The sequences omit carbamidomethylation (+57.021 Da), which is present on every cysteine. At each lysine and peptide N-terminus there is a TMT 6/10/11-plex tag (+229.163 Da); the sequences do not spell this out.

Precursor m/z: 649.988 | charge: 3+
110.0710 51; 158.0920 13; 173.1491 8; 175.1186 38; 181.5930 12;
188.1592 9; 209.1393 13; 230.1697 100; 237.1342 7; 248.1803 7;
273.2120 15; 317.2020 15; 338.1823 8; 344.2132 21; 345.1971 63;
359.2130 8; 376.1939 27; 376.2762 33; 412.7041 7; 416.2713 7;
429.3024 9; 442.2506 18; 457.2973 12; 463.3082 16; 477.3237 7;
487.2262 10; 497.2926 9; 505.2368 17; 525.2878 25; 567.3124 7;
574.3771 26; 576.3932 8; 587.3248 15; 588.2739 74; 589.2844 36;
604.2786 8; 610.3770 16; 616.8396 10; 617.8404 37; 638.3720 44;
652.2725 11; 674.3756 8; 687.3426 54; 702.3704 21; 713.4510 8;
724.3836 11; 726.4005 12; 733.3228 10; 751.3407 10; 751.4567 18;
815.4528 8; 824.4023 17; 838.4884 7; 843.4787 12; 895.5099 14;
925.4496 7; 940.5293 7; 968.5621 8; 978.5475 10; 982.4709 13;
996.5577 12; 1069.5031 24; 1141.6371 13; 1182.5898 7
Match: DPM(ox)LLSGTHVM(ox)EGSGR (99%)
Mods: oxidation on M3 and oxidation on M11
Formula: C77[13C]4H135N22[15N]O28S2
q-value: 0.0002
Labelled peaks:
y1+ +R	175.12
y4+ +GSG	376.19
y5+ +E	505.24
y6+ +M(ox)	652.27
y7+ +V	751.34
b1+ +D	345.20
b2+ +P	442.25
b3+ +M(ox)	589.28
b4+ +L	702.37
b5+ +L	815.45
y1-NH3+	158.09
y5-H2O+	487.23
y6-CH4SO+	588.27
y7-CH4SO+	687.34
y7-H2O+	733.32
y8-CH4SO+	824.40
y9-CH4SO+	925.45
y10-CH4SO+	982.47
y11-CH4SO+	1069.50
y12-CH4SO+	1182.59
b3-CH4SO+	525.29
b4-CH4SO+	638.37
b5-CH4SO+	751.46
b6-CH4SO+	838.49
b7-CH4SO+	895.51
b8-CH4SO+	996.56
a1+	317.20
a4+	674.38
internal THV	338.18
immonium H	110.07
whole tag	230.17
Apparently also in the isolation window: DLEHLSK (2+, m/z 650.39): y1+ 376.28, y2+ 463.31, y3+ 576.39, b3+ 587.32, y4+ 713.45, b4+ 724.38

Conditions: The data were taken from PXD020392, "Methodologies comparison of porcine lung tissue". The sample material stems from Sus scrofa domesticus. The sample: material: lung tissue; tmt mix: control and hydrogen sulfide inhalation lung samples; fraction: fraction 4. The proteins were cleaved with trypsin. Instrument: Orbitrap Fusion Lumos, HCD.